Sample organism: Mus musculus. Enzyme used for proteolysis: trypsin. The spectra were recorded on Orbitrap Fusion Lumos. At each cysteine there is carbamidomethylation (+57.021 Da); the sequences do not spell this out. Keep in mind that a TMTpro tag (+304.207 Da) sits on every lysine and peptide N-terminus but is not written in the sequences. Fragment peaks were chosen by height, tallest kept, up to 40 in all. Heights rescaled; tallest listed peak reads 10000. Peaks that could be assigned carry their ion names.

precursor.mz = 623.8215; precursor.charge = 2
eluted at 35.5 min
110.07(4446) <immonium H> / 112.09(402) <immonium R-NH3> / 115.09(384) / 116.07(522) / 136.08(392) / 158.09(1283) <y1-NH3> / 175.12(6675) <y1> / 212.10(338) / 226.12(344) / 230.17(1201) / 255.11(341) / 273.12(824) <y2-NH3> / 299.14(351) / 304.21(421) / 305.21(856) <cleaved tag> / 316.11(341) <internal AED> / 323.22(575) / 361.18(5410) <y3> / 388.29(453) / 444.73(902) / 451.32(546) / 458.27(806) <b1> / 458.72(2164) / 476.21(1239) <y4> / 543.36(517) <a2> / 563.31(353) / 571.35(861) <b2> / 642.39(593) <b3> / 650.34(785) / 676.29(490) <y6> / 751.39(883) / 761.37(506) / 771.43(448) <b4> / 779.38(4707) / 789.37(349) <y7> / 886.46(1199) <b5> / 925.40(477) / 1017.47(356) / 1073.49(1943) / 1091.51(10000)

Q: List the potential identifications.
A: H(ox)IAEDADR - 0.90

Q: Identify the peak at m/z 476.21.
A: That peak, m/z 476.21, is y4: the last 4 residues (DADR), charge 1+.

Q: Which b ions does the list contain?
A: b1, b2, b3, b4 and b5.